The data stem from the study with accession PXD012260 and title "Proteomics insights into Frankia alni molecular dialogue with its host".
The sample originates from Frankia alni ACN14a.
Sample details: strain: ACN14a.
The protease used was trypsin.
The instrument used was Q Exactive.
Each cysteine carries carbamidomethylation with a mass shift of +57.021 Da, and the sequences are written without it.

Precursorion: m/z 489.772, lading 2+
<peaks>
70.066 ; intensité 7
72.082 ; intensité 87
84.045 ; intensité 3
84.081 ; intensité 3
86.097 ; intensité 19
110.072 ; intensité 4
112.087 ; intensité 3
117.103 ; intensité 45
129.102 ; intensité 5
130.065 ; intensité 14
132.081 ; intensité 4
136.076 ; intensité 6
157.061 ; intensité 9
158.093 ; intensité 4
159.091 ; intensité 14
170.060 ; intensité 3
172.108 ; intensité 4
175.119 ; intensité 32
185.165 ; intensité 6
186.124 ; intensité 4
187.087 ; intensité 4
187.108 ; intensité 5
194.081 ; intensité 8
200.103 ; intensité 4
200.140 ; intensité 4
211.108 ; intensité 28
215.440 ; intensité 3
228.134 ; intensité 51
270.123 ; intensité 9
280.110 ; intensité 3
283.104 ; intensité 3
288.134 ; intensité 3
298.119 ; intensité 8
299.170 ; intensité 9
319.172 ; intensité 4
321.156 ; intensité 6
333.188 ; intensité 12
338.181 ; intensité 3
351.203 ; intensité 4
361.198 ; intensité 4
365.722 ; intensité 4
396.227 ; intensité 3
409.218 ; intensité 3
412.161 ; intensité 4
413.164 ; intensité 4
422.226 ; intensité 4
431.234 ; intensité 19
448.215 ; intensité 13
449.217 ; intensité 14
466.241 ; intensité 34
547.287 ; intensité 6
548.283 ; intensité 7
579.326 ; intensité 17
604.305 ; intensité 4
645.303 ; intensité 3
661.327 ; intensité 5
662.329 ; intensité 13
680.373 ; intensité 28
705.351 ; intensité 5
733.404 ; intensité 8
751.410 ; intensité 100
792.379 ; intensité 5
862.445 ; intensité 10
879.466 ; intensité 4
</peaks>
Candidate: VQATLGAYR (99%)
Modifications: none | Formula: C43H71N13O13 | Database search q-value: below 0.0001 | Protein: ABC transporter, substrate-binding protein (FRAAL1556, Q0RQG3) | Position in protein: 177-185 | Species: Frankia alni | Precursor neutral mass: 977.529 Da | Order not fixed by the main ion series: none
Assigned peaks: y(1) at 175.119, y(2) at 338.181, y(3) at 409.218, y(4) at 466.241, y(5) at 579.326, y(6) at 680.373, y(7) at 751.410, y(8) at 879.466, b(2) at 228.134, b(3) at 299.170, y(1)-NH3 at 158.093, y(2)-NH3 at 321.156, y(4)-NH3 at 449.217, y(7)-H2O at 733.404, y(8)-NH3 at 862.445, y(8)-H2O++ at 431.234, b(2)-NH3 at 211.108, a(2) at 200.140, int QA-CO at 172.108, int QA at 200.103, V immonium at 72.082, Q-NH3 immonium at 84.045, L/I immonium at 86.097, R-NH3 immonium at 112.087, Y immonium at 136.076
Probably mixed in: EWNVDSAR (2+, m/z 488.73): y(3) at 333.188, y(4) at 448.215, y(5) at 547.287, y(6) at 661.327